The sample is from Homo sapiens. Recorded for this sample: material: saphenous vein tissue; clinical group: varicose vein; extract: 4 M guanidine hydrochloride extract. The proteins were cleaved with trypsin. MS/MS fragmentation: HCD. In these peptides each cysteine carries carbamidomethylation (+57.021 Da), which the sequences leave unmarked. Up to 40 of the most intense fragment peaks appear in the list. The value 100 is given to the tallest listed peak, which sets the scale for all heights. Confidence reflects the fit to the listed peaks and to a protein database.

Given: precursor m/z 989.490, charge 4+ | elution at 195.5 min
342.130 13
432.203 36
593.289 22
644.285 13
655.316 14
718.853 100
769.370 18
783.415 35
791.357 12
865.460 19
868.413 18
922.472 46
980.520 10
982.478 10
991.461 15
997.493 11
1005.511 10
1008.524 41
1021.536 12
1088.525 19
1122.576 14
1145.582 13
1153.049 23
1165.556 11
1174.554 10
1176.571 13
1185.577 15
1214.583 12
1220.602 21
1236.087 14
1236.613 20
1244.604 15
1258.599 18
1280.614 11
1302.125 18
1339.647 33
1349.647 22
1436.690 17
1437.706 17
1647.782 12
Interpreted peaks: 432.203 is y3+ +CPR; 644.285 is y5+ +PD; 791.357 is y6+ +F; 991.461 is y8+ +SI; 1088.525 is y9+ +P; 1185.577 is y10+ +P; 593.289 is y10++; 1339.647 is y12+ +PG; 1436.690 is y13+ +P; 718.853 is y13++; 922.472 is b8+; 1244.604 is b11-H2O+; 342.130 is internal-PDE
Ranking:
- [Acetyl]-PRPTPSFPQPDEPAEPTDLPPPLPPGPPSIFPDCPR: fairly confident
Modified residues: acetylation on the N-terminus
Elemental formula: C181H268N44O54S
Neutral mass: 3953.931 Da